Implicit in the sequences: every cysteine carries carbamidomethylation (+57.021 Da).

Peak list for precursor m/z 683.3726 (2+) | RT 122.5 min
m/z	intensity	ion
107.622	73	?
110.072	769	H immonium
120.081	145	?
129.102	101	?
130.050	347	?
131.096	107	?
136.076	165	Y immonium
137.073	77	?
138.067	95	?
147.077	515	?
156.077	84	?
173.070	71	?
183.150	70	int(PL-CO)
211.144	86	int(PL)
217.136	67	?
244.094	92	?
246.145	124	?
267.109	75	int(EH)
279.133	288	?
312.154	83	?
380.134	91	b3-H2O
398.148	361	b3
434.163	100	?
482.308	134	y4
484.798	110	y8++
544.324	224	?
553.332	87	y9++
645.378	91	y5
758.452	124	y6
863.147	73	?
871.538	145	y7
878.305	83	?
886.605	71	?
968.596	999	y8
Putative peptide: MEHPLLYPLPR - very high
Mods: none
Calculated mass: 1364.7275 Da
Matched intensity: 54%
Cleavages seen: 6 of 10
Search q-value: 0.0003
Order taken from the database: M1-E2, P8-R11

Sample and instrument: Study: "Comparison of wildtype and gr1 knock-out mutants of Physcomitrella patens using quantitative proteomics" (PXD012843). In terms of species, the sample is from Physcomitrium patens. Experimental condition: material: protonema; treatment: high light; time: 1 h; mixed genotypes: wild type background (plastid roGFP2 sensor line) and gr1 knockout. The digestion used trypsin. Precursors were fragmented using HCD; instrument: Q Exactive.